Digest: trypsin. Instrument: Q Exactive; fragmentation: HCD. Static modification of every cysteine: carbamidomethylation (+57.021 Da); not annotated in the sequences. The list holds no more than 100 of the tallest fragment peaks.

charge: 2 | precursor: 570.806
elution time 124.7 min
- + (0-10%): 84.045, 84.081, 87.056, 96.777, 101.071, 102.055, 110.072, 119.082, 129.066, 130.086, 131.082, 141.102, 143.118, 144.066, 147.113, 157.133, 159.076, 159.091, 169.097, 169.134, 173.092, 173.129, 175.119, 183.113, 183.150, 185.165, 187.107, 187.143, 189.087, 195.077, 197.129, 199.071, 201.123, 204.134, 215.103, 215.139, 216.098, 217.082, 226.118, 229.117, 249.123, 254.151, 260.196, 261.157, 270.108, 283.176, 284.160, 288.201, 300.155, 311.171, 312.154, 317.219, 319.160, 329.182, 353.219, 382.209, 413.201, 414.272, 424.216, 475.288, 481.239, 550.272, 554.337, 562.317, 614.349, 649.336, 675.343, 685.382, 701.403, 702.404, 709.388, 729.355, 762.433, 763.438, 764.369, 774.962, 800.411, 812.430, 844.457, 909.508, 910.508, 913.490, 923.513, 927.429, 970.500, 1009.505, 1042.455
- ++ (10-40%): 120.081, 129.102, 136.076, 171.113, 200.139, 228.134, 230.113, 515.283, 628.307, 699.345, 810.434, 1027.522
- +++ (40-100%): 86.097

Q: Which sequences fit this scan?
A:
1. IGGTIAFGYNK, probability 99%

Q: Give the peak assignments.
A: 147.113 y1+, 261.157 y2+, 424.216 y3+, 481.239 y4+, 628.307 y5+, 699.345 y6+, 812.430 y7+, 970.500 y9+, 1027.522 y10+, 171.113 b2+, 228.134 b3+, 329.182 b4+, 129.102 y1-H2O+, 130.086 y1-NH3+, 1009.505 y10-H2O+, 311.171 b4-H2O+, 143.118 a2+, 200.139 a3+, 131.082 internal GT-CO, 159.076 internal GT, 187.143 internal TI-CO, 197.129 internal TI-H2O, 215.139 internal TI, 216.098 internal GGT, 84.081 imm K-NH3, 86.097 imm L/I, 87.056 imm N, 120.081 imm F, 136.076 imm Y

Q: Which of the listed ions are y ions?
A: y1, y2, y3, y4, y5, y6, y7, y9 and y10.

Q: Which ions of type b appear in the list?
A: b2, b3 and b4.